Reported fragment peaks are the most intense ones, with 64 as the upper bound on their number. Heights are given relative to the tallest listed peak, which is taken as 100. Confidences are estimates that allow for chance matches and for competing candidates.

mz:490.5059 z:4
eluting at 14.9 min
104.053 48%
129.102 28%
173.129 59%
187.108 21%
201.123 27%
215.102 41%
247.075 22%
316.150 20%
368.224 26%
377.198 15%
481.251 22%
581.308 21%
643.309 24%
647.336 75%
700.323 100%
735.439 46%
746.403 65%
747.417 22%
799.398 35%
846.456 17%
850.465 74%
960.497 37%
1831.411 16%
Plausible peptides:
1. LREEDGVTVDVVGEEKGK (confidence 90%)
Modifications: none
Theoretical neutral mass: 1957.9956 Da
Mass error: -0.6 ppm
Matched intensity: 62%
Backbone bonds with an ion: 6 of 17
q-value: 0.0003
Species: Eubacterium maltosivorans
Neutral mass: 1957.994 Da
Order not shown by the fragments: L1-D5, T8-V9, D10-V11, G13-K18
Assigned peaks:
104.053 48% "?"
129.102 28% "y1-H2O"
173.129 59% "internal VT-CO"
187.108 21% "y2-NH3"
201.123 27% "internal VT"
215.102 41% "internal VD"
247.075 22% "?"
316.150 20% "internal TVD"
368.224 26% "?"
377.198 15% "?"
481.251 22% "?"
581.308 21% "?"
643.309 24% "b5"
647.336 75% "y6"
700.323 100% "b6"
735.439 46% "?"
746.403 65% "y7"
747.417 22% "?"
799.398 35% "b7"
846.456 17% "?"
850.465 74% "?"
960.497 37% "y9"
1831.411 16% "?"

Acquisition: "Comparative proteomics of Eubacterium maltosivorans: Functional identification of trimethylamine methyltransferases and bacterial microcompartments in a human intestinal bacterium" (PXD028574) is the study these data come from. The sample material stems from Eubacterium maltosivorans. The sample: material: cells; medium: basal medium with 2.5 g/L peptone and 2.5 g/L yeast extract; treatment: carnitine; dose: 20 mM; time: late exponential phase. The digesting enzyme was trypsin. Mass spectrometer: Orbitrap Exploris 480. Fragmentation method: HCD.